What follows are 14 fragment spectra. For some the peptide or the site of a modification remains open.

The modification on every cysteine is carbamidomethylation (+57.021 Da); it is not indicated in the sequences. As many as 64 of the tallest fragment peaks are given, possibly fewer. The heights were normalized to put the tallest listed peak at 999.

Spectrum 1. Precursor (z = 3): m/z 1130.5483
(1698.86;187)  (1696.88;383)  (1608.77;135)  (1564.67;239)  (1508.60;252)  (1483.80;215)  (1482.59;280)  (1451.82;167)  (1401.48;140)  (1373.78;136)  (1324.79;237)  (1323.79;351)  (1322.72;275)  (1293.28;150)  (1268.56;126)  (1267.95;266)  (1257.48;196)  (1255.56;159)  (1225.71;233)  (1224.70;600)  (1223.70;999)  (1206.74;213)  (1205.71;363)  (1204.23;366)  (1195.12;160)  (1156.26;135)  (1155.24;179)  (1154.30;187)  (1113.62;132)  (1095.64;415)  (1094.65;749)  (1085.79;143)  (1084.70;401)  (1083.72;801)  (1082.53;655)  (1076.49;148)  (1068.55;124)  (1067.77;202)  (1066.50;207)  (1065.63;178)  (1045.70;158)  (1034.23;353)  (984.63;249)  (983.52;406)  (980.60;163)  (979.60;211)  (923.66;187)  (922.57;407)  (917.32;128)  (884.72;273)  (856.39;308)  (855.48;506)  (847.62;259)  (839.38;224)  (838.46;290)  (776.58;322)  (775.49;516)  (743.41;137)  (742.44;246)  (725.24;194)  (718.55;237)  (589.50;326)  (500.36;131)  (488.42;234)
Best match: NAQGELEIQVGDEVDVALDAVEDGFGETLLSR isolated at M+1 [favoured]
Marked peaks: y4 at 488.42, y5 at 589.50, y6 at 718.55, y7 at 775.49, y8 at 922.57, y9 at 979.60, y10 at 1094.65, y11 at 1223.70, y12 at 1322.72, y22(2+) at 1154.30, y24(2+) at 1267.95, b5 at 500.36, b7 at 742.44, b8 at 855.48, b9 at 983.52, b10 at 1082.53, b16 at 1696.88, b17(2+) at 884.72, b20(2+) at 1034.23, b21(2+) at 1083.72, b23(2+) at 1205.71, b30(2+) at 1564.67, b10-17 at 1065.63, b7 M+1 at 743.41, y7 M+1 at 776.58, b8 M+1 at 856.39, y8 M+1 at 923.66, y9 M+1 at 980.60, b9 M+1 at 984.63, y10 M+1 at 1095.64, y11 M+1 at 1224.70

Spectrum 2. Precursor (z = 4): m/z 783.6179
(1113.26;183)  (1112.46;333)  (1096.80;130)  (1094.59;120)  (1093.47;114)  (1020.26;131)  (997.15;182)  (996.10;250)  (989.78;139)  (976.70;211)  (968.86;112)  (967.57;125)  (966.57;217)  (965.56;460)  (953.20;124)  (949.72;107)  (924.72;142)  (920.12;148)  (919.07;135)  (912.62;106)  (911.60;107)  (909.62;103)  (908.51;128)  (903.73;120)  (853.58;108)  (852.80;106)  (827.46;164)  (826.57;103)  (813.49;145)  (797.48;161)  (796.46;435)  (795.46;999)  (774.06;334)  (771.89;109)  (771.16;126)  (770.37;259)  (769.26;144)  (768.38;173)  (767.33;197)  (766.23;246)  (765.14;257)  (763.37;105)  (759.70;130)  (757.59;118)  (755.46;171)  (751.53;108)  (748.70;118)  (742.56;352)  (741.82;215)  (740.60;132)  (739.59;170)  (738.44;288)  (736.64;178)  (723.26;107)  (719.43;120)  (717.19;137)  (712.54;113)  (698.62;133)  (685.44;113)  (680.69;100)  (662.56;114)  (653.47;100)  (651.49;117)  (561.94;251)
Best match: FDHHSIVGDNW[+31.9898]SPSLNLSQGLGDDFTLK [outside chance]
Marked peaks: y6 at 738.44, y7 at 795.46, y8 at 908.51, y9 at 965.56, y10 at 1093.47, b16(2+) at 920.12, b17(2+) at 976.70, b18(2+) at 1020.26, b20(2+) at 1112.46, y6 M+1 at 739.59, y7 M+1 at 796.46, y9 M+1 at 966.57

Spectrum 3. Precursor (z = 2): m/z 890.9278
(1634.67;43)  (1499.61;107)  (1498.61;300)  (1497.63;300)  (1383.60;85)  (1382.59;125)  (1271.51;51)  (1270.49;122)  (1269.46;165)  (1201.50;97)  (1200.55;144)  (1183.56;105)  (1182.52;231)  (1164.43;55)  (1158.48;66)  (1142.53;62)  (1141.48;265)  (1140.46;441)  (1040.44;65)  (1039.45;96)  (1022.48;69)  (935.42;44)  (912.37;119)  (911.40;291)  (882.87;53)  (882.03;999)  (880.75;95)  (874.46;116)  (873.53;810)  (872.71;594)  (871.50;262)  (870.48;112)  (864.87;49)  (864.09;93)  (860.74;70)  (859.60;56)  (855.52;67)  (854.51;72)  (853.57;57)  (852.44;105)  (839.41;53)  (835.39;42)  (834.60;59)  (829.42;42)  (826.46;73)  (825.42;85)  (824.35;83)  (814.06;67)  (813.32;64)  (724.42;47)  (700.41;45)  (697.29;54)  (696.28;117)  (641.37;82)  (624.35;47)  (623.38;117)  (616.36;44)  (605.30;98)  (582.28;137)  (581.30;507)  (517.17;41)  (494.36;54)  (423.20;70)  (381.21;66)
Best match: [+42.0106]-LKDLETQSQDGTFEK [favoured]
Marked peaks: y3 at 423.20, y5 at 581.30, y6 at 696.28, y7 at 824.35, y8 at 911.40, y9 at 1039.45, y10 at 1140.46, y11 at 1269.46, y12 at 1382.59, y13 at 1497.63, y14(2+) at 813.32, b5 at 641.37, b7 at 870.48, b10 at 1200.55, b14 at 1634.67, y9-17 at 1022.48, b3-18 at 381.21, b4-18 at 494.36, b5-18 at 623.38, b6-18 at 724.42, b7-18 at 852.44, b10-18 at 1182.52, parent-18(2+) at 882.03, y5 M+1 at 582.28, y6 M+1 at 697.29, b7-18 M+1 at 853.57, y8 M+1 at 912.37, y9 M+1 at 1040.44, y10 M+1 at 1141.48, b10-18 M+1 at 1183.56, b10 M+1 at 1201.50, y11 M+1 at 1270.49, y12 M+1 at 1383.60, y13 M+1 at 1498.61

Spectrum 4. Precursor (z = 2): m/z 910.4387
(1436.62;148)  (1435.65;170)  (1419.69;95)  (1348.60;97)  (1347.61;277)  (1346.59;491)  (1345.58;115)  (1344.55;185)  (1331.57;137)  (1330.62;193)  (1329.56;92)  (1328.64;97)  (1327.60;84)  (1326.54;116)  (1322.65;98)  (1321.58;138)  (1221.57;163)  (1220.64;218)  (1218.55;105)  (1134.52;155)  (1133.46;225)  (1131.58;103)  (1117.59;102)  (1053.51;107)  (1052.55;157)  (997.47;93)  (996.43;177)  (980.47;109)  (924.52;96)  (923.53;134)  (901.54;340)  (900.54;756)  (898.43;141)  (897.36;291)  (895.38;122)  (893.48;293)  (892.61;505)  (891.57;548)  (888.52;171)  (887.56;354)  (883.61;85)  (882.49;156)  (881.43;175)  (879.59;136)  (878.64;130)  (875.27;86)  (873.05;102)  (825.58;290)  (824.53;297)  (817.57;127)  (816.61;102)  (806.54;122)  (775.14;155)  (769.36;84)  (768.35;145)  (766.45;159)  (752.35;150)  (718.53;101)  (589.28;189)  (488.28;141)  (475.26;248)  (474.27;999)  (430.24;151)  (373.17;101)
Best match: unidentified

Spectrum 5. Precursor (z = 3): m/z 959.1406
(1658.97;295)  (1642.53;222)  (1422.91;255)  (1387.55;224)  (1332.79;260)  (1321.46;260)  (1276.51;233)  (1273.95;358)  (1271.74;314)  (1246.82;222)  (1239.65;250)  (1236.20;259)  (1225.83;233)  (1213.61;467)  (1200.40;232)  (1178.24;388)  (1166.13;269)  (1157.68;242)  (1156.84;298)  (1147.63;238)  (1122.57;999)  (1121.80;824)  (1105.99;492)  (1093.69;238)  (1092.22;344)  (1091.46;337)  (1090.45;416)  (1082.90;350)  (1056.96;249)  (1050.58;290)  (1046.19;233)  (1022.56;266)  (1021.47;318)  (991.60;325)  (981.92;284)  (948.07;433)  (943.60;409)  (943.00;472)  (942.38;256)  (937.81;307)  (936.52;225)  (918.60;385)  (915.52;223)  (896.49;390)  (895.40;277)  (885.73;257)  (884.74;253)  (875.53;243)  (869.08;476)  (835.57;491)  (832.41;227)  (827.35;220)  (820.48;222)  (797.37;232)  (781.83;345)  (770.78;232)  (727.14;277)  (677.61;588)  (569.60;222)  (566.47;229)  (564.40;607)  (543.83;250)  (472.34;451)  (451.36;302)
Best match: [+26.0157]-DFQSLM[+15.9949]AGETSFLATLANTSALLFER [uncertain]
Marked peaks: y3 at 451.36, y4 at 564.40, y5 at 677.61, y7 at 835.57, y8 at 936.52, y9 at 1050.58, y10 at 1121.80, y20(2+) at 1056.96, b10 at 1122.57, b22(2+) at 1156.84, b8-17 at 875.53, b22-18(2+) at 1147.63

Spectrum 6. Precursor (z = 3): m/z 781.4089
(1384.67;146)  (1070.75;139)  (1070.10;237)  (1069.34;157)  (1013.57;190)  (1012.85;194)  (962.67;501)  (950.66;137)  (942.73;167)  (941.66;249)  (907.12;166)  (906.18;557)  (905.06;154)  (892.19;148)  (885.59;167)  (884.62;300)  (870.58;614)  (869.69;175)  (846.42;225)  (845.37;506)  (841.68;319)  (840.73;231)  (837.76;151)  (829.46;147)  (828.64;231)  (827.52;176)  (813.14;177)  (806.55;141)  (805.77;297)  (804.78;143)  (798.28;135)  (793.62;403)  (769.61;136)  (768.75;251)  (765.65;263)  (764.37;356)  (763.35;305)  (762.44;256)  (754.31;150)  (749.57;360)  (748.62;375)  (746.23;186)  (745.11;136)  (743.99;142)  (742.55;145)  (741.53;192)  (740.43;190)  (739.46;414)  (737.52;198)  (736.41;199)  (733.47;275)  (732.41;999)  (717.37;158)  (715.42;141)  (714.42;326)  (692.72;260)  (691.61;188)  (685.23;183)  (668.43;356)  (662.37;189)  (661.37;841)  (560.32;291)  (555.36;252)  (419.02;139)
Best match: GIGDVLIAW[+15.9949]ENEALLATNELGK [favoured]
Marked peaks: y5 at 560.32, y6 at 661.37, y7 at 732.41, y8 at 845.37, b6 at 555.36, b7 at 668.43, b8 at 739.46, b13 at 1384.67, b16(2+) at 841.68, b17(2+) at 892.19, b19(2+) at 1013.57, b20(2+) at 1070.10, y7-18 at 714.42, y8-18 at 827.52, y6 M+1 at 662.37, y7 M+1 at 733.47, b8 M+1 at 740.43, y8 M+1 at 846.42

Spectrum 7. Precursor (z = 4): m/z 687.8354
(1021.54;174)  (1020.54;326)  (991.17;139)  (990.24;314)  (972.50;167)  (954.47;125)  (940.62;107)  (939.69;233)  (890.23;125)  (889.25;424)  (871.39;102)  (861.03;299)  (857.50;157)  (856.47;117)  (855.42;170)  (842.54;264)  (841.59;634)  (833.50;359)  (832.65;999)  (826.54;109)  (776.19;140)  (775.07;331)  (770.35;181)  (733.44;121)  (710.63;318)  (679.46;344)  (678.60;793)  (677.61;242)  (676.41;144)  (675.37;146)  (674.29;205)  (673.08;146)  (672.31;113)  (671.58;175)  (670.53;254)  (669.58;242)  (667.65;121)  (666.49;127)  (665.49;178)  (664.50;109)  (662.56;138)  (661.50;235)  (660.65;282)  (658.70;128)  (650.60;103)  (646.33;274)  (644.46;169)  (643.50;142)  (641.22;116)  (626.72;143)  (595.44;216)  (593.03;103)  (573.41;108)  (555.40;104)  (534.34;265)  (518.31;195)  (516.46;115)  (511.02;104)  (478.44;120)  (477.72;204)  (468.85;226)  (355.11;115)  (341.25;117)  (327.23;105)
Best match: PAGPMQTSTTLDEVCEHHLATLLAR [probable]
Marked peaks: y5 at 573.41, y6 at 644.46, y12(2+) at 710.63, y13(2+) at 775.07, y14(2+) at 832.65, y15(2+) at 889.25, y16(2+) at 939.69, y17(2+) at 990.24, b8 at 770.35, b9 at 871.39, b10 at 972.50, b13(2+) at 665.49, y3-18 at 341.25, b10-18 at 954.47, y5-18 or y14(3+) at 555.40

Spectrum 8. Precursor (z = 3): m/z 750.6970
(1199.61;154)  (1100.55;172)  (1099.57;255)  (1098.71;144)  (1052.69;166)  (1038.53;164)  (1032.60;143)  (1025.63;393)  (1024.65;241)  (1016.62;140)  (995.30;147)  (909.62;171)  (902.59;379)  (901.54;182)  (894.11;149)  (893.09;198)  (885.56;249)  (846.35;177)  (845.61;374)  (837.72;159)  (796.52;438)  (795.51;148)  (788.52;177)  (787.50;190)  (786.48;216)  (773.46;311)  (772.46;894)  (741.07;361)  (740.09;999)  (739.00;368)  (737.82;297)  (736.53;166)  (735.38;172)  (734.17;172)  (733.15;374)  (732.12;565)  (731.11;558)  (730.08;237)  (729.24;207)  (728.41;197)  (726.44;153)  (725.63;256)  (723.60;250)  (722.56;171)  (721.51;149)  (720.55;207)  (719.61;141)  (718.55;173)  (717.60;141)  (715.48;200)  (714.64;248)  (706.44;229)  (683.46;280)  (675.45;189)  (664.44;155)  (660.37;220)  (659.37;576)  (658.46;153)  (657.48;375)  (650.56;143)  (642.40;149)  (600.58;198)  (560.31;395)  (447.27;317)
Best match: AEYTP[+15.9949]HVDTGDYIIVLNADK [outside chance]; else AEYTPH[+15.9949]VDTGDYIIVLNADK [outside chance]
Marked peaks for the first candidate: y4 at 447.27, y5 at 560.31, y6 at 659.37, y7 at 772.46, y8 at 885.56, y18(2+) at 1025.63, b12(2+) at 683.46, b13(2+) at 740.09, b14(2+) at 796.52, b16(2+) at 902.59, b18(2+) at 995.30, b19(2+) at 1052.69, y6 M+1 at 660.37, y7 M+1 at 773.46

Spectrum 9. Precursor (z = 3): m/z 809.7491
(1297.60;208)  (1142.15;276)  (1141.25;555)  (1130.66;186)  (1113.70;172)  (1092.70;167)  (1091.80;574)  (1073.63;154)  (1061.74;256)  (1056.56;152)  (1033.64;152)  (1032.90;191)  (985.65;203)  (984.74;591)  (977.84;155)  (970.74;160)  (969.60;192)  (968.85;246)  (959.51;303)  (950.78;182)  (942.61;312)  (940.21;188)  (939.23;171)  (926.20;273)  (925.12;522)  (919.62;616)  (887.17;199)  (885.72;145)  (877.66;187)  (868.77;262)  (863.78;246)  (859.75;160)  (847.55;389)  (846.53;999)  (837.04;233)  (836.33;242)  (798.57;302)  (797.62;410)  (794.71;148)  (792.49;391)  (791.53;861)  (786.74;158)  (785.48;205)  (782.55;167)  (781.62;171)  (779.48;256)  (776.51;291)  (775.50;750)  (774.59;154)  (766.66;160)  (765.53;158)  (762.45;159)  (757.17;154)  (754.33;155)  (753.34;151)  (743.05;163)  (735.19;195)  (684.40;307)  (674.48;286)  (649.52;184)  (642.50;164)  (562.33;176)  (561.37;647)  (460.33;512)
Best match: [+42.0106]-ANEVDLLEEELGNLATLTDVVK [uncertain]
Marked peaks: y4 at 460.33, y5 at 561.37, y6 at 674.48, y7 at 775.50, y8 at 846.53, y9 at 959.51, y10 at 1073.63, y11 at 1130.66, b6 at 684.40, b11 at 1297.60, b11(2+) at 649.52, b13(2+) at 735.19, b14(2+) at 791.53, b16(2+) at 877.66, b18(2+) at 984.74, b20(2+) at 1091.80, b21(2+) at 1141.25, y9-17 at 942.61, y11-17 at 1113.70, b7-18 at 779.48, b17-18(2+) at 925.12, y5 M+1 at 562.33, y7 M+1 at 776.51, y8 M+1 at 847.55

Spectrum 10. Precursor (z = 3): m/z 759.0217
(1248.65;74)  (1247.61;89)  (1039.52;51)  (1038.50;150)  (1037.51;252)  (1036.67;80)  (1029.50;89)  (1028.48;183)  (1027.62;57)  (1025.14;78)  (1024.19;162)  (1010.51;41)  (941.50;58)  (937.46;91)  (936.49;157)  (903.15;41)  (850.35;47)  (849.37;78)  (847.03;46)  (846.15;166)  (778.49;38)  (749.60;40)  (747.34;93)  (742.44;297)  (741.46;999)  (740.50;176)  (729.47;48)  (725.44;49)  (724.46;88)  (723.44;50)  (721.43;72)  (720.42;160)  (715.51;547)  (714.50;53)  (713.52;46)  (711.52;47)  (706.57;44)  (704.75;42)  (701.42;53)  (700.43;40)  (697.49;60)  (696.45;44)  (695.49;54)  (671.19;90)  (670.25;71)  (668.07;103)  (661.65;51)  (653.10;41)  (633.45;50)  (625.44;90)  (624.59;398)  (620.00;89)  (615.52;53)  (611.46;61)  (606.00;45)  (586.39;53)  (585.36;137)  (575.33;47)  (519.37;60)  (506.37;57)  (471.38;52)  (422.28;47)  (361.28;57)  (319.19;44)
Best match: VENKNPGN[+0.9840]SSPITSESNSIDGK [favoured]; else VENKN[+0.9840]PGNSSPITSESNSIDGK [outside chance]; else VEN[+0.9840]KNPGNSSPITSESNSIDGK [outside chance]
Marked peaks for the first candidate: y3 at 319.19, y6 at 633.45, y7 at 720.42, y8 at 849.37, y9 at 936.49, y10 at 1037.51, y12 at 1247.61, y12(2+) at 624.59, y13(2+) at 668.07, y17(2+) at 846.15, y18(2+) at 903.15, y20(2+) at 1024.19, b5 at 585.36, b9 at 941.50, b10 at 1028.48, b12(2+) at 620.00, b15(2+) at 778.49, b20(2+) at 1036.67, b10-18 at 1010.51, b5 M+1 at 586.39, y8 M+1 at 850.35, y9 M+1 at 937.46, b10 M+1 at 1029.50, y10 M+1 at 1038.50, y12 M+1 at 1248.65

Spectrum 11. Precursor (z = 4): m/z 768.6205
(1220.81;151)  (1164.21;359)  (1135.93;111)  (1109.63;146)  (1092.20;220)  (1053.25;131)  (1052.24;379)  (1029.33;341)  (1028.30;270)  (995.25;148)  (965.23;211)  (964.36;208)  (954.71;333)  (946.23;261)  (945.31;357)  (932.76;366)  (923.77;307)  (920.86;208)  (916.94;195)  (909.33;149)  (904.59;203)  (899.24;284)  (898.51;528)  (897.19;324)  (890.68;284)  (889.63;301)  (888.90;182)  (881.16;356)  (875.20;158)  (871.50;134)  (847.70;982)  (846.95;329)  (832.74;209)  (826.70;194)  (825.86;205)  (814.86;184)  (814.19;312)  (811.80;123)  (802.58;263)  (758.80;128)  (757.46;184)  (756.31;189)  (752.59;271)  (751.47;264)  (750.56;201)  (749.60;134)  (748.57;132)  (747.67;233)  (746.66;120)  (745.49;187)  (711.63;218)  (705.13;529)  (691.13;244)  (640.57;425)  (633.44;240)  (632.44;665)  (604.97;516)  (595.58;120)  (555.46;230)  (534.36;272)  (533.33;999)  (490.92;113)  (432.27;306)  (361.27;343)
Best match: HEIISEAEAEVAEIQ[+0.9840]EQFQSGLVTAGER [favoured]; else HEIISEAEAEVAEIQEQ[+0.9840]FQSGLVTAGER [outside chance]
Marked peaks for the first candidate: y3 at 361.27, y4 at 432.27, y5 at 533.33, y6 at 632.44, y7 at 745.49, y8 at 802.58, y9 at 889.63, y13(2+) at 711.63, y15(2+) at 832.74, y16(2+) at 897.19, y17(2+) at 932.76, b9(2+) at 490.92, b10 at 1109.63, b10(2+) at 555.46, b11(2+) at 604.97, b12(2+) at 640.57, b13(2+) at 705.13, b17(2+) at 954.71, b18(2+) at 1028.30, b19(2+) at 1092.20, b20(2+) at 1135.93, b21(2+) at 1164.21, b22(2+) at 1220.81, y9-18 at 871.50, y5 M+1 at 534.36, y6 M+1 at 633.44

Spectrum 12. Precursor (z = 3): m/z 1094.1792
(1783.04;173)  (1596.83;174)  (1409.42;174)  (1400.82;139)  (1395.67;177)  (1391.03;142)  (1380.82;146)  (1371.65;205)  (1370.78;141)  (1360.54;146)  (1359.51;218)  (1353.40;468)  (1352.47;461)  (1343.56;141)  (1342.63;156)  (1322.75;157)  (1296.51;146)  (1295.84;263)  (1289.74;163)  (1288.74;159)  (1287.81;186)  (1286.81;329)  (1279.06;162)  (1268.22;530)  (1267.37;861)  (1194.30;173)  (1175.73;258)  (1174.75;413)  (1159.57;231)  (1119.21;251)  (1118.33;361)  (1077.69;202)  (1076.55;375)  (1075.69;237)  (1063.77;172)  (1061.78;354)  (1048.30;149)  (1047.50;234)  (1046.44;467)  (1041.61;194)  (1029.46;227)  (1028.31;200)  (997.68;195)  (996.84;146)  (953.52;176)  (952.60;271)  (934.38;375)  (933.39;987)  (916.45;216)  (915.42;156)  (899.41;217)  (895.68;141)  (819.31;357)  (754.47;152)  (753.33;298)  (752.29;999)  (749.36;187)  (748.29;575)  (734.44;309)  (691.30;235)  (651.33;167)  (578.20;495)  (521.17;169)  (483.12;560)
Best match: unknown

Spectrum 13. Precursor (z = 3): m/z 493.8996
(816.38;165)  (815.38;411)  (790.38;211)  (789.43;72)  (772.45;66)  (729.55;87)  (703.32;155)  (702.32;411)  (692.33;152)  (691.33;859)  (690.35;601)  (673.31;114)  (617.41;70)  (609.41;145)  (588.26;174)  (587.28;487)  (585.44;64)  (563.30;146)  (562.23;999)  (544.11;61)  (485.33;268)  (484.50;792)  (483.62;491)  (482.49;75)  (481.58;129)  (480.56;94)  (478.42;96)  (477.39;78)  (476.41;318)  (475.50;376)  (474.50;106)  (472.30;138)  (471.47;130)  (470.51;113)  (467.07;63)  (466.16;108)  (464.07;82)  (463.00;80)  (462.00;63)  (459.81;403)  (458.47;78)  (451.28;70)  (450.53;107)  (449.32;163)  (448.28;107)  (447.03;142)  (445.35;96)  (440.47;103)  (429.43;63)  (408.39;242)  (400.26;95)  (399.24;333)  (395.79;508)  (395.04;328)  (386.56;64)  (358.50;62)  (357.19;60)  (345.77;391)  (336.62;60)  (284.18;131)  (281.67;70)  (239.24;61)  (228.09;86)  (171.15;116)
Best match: VYDALEVQN[+0.9840]GNEK [probable]; else VYDALEVQNGN[+0.9840]EK [outside chance]
Marked peaks for the first candidate: y5 at 562.23, y6 at 690.35, y6(2+) at 345.77, y7 at 789.43, y7(2+) at 395.04, y11(2+) at 609.41, b4 at 449.32, b6 at 691.33, b7 at 790.38, y8(2+) or b8(2+) at 459.81, b6-18 or y6-17 at 673.31, y5 M+1 at 563.30, b6 M+1 at 692.33

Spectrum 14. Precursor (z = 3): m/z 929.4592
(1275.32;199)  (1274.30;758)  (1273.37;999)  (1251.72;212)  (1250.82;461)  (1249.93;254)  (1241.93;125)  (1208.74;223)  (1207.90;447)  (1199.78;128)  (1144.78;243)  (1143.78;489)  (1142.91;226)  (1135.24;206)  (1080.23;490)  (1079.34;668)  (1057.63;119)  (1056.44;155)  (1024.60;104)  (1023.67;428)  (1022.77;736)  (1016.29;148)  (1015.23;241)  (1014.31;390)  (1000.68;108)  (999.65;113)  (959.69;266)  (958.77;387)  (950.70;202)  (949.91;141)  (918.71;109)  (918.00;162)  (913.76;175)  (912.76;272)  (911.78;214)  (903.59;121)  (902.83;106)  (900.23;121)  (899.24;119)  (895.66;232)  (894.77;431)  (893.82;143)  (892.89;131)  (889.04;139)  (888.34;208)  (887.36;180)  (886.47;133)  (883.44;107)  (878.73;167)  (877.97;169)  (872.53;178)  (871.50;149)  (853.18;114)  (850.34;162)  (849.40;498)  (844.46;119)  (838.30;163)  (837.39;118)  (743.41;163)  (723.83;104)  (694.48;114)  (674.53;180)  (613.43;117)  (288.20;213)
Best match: LQMQQ[+0.9840]LQQNNIVYFDLDKYDIR [uncertain]; else LQMQ[+0.9840]QLQQNNIVYFDLDKYDIR [uncertain]; else LQMQQLQ[+0.9840]QNNIVYFDLDKYDIR [outside chance]
Marked peaks for the first candidate: y2 at 288.20, y5 at 694.48, y10(2+) at 674.53, y11(2+) at 723.83, y13(2+) at 837.39, y14(2+) at 894.77, y15(2+) at 958.77, y16(2+) at 1022.77, y17(2+) at 1079.34, y18(2+) at 1143.78, y19(2+) at 1207.90, y20(2+) at 1273.37, y20(3+) at 849.40, b6 at 743.41, b7 at 871.50, b8 at 999.65

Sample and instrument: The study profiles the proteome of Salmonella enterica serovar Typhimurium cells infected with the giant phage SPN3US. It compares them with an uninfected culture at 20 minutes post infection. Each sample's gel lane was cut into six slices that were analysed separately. Proteolysis: trypsin. MS instrument: LTQ Orbitrap Velos. Low-resolution MS/MS; allow 0.5 m/z on fragment masses.